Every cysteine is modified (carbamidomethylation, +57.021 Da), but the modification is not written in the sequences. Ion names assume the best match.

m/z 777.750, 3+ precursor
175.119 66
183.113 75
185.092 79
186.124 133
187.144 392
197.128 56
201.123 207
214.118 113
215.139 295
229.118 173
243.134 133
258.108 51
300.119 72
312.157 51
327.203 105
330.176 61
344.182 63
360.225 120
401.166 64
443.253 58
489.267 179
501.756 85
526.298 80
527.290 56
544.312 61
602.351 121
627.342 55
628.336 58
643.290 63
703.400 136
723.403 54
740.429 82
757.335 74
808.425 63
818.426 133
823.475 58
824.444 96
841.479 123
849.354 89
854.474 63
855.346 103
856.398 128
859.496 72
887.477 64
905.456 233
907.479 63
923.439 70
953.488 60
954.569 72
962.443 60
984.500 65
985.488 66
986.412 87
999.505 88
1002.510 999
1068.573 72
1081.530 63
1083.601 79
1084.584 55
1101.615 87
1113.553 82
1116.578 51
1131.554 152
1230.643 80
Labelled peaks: y3 = 360.23, y4 = 489.27, y5 = 602.35, y6 = 703.40, y7 = 818.43, y8 = 905.46, y9 = 1002.51, y9²⁺ = 501.76, y10 = 1131.55, b5 = 544.31, b8 = 859.50, b10 = 1101.62, y9-H2O = 984.50, y9-NH3 = 985.49, y10-H2O = 1113.55, b5-H2O = 526.30, b6-H2O = 627.34, b6-NH3 = 628.34, b7-H2O = 740.43, b8-H2O = 841.48, b9-H2O = 954.57, b10-H2O = 1083.60, b10-NH3 = 1084.58, int PS = 185.09, int GK = 186.12, int LT-CO = 187.14, int LT-H2O = 197.13, int EV-CO = 201.12, int NV = 214.12, int LT = 215.14, int EV = 229.12, int LE = 243.13, int PSD = 300.12, int TLE = 344.18, int PSDT = 401.17, int TLEV = 443.25, int PSDTIE = 643.29
ID: (+43.01)-TLTGKTITLEVEPSDTIENVK (prob. 60%); TLTGK(+43.01)TITLEVEPSDTIENVK (prob. 40%)
Localization is not certain.
Precursor neutral mass: 2330.228 Da

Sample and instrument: In terms of species, the sample is from Homo sapiens. Recorded for this sample: material: cell line; strain: OVKATE. For digestion, trypsin was used. Fragmented by HCD.